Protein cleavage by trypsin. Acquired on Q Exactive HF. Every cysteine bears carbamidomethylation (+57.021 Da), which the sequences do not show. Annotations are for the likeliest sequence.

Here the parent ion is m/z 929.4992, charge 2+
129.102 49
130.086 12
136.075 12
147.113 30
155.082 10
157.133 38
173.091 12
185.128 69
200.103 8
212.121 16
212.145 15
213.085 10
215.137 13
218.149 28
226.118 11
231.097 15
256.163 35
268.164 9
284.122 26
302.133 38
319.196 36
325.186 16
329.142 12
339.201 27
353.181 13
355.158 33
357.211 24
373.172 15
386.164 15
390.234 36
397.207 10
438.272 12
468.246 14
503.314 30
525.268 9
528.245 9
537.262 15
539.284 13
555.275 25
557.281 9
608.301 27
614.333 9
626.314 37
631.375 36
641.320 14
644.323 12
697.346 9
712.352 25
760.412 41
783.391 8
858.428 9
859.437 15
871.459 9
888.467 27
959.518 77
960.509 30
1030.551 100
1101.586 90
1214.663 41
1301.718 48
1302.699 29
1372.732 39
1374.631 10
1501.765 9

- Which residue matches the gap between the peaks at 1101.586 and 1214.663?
  The interval measures 113.077 and matches leucine or isoleucine (L/I), residue mass 113.084.

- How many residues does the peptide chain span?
  Its length is 19 residues.

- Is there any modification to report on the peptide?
  No, nothing to report.

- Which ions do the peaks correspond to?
  147.113 is y1, 218.149 is y2, 319.196 is y3, 390.234 is y4, 503.314 is y5, 631.375 is y6, 760.412 is y7, 888.467 is y8, 959.518 is y9, 1030.551 is y10, 1101.586 is y11, 1214.663 is y12, 1301.718 is y13, 1372.732 is y14, 1501.765 is y15, 185.128 is b2, 256.163 is b3, 357.211 is b4, 557.281 is b6, 644.323 is b7, 129.102 is y1-H2O, 130.086 is y1-NH3, 871.459 is y8-NH3, 339.201 is b4-H2O, 468.246 is b5-H2O, 539.284 is b6-H2O, 626.314 is b7-H2O, 157.133 is a2, 155.082 is int(AT-H2O), 173.091 is int(AT), 200.103 is int(AQ), 213.085 is int(TE-H2O), 231.097 is int(TE), 284.122 is int(ATE-H2O), 302.133 is int(ATE), 329.142 is int(AQE), 373.172 is int(AATE), 386.164 is int(QEQ), 960.509 is y9 13C

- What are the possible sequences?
  #1 LAATEASLAAAQEQLATAK	very strong

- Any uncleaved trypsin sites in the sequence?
  None were missed.